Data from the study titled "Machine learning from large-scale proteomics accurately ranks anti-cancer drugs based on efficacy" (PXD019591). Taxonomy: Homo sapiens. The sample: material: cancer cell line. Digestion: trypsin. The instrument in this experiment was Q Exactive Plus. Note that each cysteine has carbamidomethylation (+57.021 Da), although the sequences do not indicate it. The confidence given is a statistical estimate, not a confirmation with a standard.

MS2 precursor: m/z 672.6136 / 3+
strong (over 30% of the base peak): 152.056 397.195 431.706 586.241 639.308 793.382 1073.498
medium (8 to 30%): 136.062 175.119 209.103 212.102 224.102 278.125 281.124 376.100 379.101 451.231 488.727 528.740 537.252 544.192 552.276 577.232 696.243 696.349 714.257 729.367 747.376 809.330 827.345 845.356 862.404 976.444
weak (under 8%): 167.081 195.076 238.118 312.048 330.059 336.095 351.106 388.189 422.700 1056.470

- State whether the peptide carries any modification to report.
  Yep: phosphorylation on S3 and phosphorylation on S11.

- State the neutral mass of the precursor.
  Applying (m/z − 1.00728) × 3 yields 2014.819 Da.

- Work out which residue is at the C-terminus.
  Arginine (R).

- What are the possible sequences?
  AHS[Phospho]PASTLPNS[Phospho]PGSTFER
Certainty: 99%
Close rivals: nothing close

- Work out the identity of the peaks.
  y1+ at 175.119, b2+ at 209.103, PN internal at 212.102, b3-H3PO4+ at 278.125, S[Phospho]PA internal at 336.095, b3+ at 376.100, PNS[Phospho] internal at 379.101, y7-H2O++ at 388.189, y7++ at 397.195, y8-H3PO4++ at 431.706, y3+ at 451.231, y9-H3PO4++ at 488.727, y10-H3PO4++ at 537.252, b5+ at 544.192, y4+ at 552.276, y10-H2O++ at 577.232, y10++ at 586.241, y5+ at 639.308, b7-H2O+ at 714.257, b8-H3PO4+ at 747.376, y7+ at 793.382, b8-H2O+ at 827.345, b8+ at 845.356, y8-H3PO4+ at 862.404, y9-H3PO4+ at 976.444, y10-H3PO4+ at 1073.498

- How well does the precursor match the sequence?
  Error in ppm: +0.1 (calculated m/z 672.6135).